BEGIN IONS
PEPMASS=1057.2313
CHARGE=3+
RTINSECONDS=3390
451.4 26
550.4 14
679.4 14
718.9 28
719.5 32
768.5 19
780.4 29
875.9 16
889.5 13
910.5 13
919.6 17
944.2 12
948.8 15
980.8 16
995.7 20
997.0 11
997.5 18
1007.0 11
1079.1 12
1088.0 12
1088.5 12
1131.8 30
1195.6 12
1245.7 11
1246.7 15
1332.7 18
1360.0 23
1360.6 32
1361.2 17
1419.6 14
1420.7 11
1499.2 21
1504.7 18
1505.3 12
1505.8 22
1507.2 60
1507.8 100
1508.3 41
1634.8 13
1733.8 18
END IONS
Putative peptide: (+304.21)-GENGVQK(+304.21)DVSQSSSYSQTEVK(+304.21) (very high, 99%)
Modified residues: a TMTpro tag on the N-terminus, a TMTpro tag on K7 and a TMTpro tag on K21; Chemical formula: C116[13C]21H224N30[15N]6O48; Monoisotopic mass: 3168.6720 Da; Neutral mass: 3168.672 Da; Cleavage: one end was not made by the enzyme
Annotated peaks: 1507.8 [a9], 1360.6 [b20++], 1131.8 [b16++], 780.4 [y4], 718.9 [b8++], 451.4 [y1], 995.7 [y6], 768.5 [b9++], 1332.7 [y9], 997.5 [b14-H2O++], 1733.8 [y13], 919.6 [b12++], 875.9 [b11++], 1419.6 [y10], 679.4 [y3], 550.4 [y2], 1634.8 [y12], 889.5 [b6], 910.5 [b12-H2O++], 1195.6 [b17++], 1088.5 [b15++], 1079.1 [b15-H2O++], 1245.7 [y8], 1420.7 [y10 isotope], 1007.0 [b14++]

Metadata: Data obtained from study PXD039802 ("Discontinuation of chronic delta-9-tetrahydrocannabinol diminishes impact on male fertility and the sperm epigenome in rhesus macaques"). Origin (species): Macaca mulatta. The sample: run type: fraction series; material: seminal fluid; mixed conditions: pre-THC, moderate THC, heavy THC and post-discontinuation samples plus pooled reference. The proteins had been digested by trypsin. Which instrument? Orbitrap Fusion. Fragment masses are of low resolution, good to about 0.5 m/z.